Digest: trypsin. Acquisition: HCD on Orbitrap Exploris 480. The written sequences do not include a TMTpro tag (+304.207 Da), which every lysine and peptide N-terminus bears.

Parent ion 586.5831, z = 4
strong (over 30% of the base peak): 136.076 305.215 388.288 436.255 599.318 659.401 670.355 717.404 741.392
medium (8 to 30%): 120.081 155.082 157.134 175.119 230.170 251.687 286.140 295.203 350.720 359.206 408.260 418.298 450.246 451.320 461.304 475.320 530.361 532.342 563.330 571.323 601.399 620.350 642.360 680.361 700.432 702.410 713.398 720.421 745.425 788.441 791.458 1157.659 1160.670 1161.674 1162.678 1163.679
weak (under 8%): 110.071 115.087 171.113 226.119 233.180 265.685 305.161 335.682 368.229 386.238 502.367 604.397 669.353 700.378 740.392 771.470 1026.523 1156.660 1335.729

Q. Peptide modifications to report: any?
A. No, nothing to report.

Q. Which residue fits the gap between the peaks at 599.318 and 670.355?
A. The spacing comes out at 71.037. That corresponds to alanine (A), residue mass 71.037.

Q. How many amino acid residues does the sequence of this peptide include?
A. The peptide has 17 residues.

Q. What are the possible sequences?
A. MYAALGDPKAPGLGAFR 99%

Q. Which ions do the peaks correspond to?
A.
670.355	b3
741.392	b4
717.404	y7
599.318	b2
436.255	b1
659.401	y10^2
305.215	tag ion
136.076	imm(Y)
620.350	y6
175.119	y1
120.081	imm(F)
788.441	y8
450.246	y4
155.082	internal PG
530.361	internal PK
359.206	y7^2
408.260	a1
642.360	a3
745.425	y12^2
713.398	a4
601.399	internal PKA
571.323	a2
286.140	internal LGD
563.330	y5
702.410	internal GDPK
1026.523	b7
700.378	y7-NH3
305.161	y2-NH3
171.113	internal LG
226.119	internal APG
502.367	internal PK-CO